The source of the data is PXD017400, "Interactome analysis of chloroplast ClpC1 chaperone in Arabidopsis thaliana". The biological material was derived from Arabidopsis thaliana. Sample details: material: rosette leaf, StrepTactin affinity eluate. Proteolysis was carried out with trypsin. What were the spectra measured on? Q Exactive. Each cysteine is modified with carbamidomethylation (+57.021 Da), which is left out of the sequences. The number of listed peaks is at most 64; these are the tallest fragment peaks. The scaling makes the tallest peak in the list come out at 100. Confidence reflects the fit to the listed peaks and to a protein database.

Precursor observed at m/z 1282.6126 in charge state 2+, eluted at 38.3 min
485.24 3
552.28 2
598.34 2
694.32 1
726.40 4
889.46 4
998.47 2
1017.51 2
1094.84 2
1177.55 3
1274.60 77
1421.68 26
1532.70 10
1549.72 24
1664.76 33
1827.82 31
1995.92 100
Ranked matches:
1. VVAGQNPAYDQFPCQYQLFYR (99%)
Chemical formula: C118H166N30O33S | Precursor error: +5.9 ppm | Explained intensity: 99% | Bond coverage: 12 of 20 | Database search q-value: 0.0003 | Neutral mass: 2563.211 Da
Assignments:
y3	485.24
b6-NH3	552.28
y4	598.34
y5	726.40
y6	889.46
y15++	998.47
y7	1017.51
y8	1177.55
y9	1274.60
y10	1421.68
y11-NH3	1532.70
y11	1549.72
y12	1664.76
y13	1827.82
y15	1995.92